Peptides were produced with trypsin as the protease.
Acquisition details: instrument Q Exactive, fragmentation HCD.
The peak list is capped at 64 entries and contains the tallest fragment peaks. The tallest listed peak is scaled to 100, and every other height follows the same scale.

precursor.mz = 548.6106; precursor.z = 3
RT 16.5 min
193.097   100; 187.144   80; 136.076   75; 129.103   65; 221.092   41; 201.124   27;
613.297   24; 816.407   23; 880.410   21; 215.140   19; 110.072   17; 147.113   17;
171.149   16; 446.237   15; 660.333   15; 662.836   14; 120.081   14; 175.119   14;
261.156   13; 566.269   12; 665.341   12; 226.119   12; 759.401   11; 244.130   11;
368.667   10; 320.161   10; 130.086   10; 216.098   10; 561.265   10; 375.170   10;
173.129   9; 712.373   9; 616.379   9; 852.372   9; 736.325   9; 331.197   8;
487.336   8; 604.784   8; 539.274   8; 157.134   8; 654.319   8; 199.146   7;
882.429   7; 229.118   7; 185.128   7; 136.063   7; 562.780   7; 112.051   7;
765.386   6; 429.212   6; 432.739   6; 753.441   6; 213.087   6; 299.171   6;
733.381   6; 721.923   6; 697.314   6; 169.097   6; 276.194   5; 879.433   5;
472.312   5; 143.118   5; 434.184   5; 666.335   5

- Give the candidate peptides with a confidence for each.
  GYVVTNNHVVDNANK (confidence 0.99)

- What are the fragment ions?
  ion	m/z
y1	147.113
y2	261.156
y4	446.237
y5	561.265
y6	660.333
y7	759.401
y10^2	562.780
y11^2	613.297
y12^2	662.836
y13^2	712.373
b2	221.092
b3	320.161
y1-18	129.103
y1-17	130.086
y2-17	244.130
y4-17	429.212
y8-17	879.433
y11-17^2	604.784
y12-17^2	654.319
a2	193.097
int(VV-28)	171.149
int(VT-28)	173.129
int(VV)	199.146
int(VT)	201.124
int(TN)	216.098
immonium H	110.072
immonium Y	136.076

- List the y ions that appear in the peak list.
  y1, y2, y4, y5, y6, y7, y10, y11, y12 and y13.

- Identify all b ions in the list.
  b2 and b3.

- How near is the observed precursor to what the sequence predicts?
  Theoretical m/z = 548.6094, thus error = +2.2 ppm.